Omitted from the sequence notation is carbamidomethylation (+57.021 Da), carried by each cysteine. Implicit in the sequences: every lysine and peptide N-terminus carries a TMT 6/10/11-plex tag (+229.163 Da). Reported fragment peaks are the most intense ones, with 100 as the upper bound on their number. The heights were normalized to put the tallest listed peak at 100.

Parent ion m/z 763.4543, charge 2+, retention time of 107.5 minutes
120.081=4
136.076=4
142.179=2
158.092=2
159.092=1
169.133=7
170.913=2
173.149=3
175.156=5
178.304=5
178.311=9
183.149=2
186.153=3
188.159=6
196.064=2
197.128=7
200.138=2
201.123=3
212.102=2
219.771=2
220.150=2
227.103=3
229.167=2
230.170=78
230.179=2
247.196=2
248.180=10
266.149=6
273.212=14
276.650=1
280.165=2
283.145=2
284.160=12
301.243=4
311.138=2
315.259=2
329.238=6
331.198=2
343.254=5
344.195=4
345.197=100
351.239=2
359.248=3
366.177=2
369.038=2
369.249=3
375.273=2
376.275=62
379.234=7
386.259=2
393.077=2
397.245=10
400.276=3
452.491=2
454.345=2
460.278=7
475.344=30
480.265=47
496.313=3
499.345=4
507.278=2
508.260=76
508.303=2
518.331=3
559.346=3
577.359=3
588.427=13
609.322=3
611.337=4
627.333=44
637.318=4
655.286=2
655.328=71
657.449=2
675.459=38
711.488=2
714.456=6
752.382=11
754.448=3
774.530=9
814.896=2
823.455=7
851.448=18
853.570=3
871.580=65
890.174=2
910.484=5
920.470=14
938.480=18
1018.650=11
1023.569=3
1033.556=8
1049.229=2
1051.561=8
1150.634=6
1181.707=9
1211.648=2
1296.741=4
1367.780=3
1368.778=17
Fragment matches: {"376.275": "y1 +K", "475.344": "y2 +V", "588.427": "y3 +L", "675.459": "y4 +S", "774.530": "y5 +V", "871.580": "y6 +P", "1018.650": "y7 +F", "1181.707": "y8 +Y", "345.197": "b1 +D", "508.260": "b2 +Y", "655.328": "b3 +F", "752.382": "b4 +P", "851.448": "b5 +V", "938.480": "b6 +S", "1051.561": "b7 +L", "1150.634": "b8 +V", "359.248": "y1-NH3", "657.449": "y4-H2O", "853.570": "y6-H2O", "637.318": "b3-H2O", "920.470": "b6-H2O", "1033.556": "b7-H2O", "480.265": "a2", "627.333": "a3", "823.455": "a5", "910.484": "a6", "1023.569": "a7", "754.448": "precursor-H2O++", "169.133": "internal PV-CO", "197.128": "internal PV", "201.123": "internal SL", "266.149": "internal PVS-H2O", "283.145": "internal YF-CO", "284.160": "internal PVS", "311.138": "internal YF", "344.195": "internal FPV", "397.245": "internal PVSL", "496.313": "internal PVSLV", "120.081": "imm(F)", "136.076": "imm(Y)", "230.170": "cleaved tag"}
Match: DYFPVSLVK [secure, 99%]
Precursor mass error: -1.1 ppm
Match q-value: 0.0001
Protein match: 2-acylglycerol O-acyltransferase 2 (Mogat2, Q80W94)
Organism: Mus musculus
Precursor neutral mass: 1524.894 Da
Residues whose order the peaks leave open: none

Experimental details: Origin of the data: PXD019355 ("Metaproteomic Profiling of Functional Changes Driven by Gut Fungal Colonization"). The sample was taken from Mus musculus. The sample: material: jejunal tissue. The digesting enzyme was trypsin. Fragmentation by HCD; spectra measured on Orbitrap Fusion Lumos.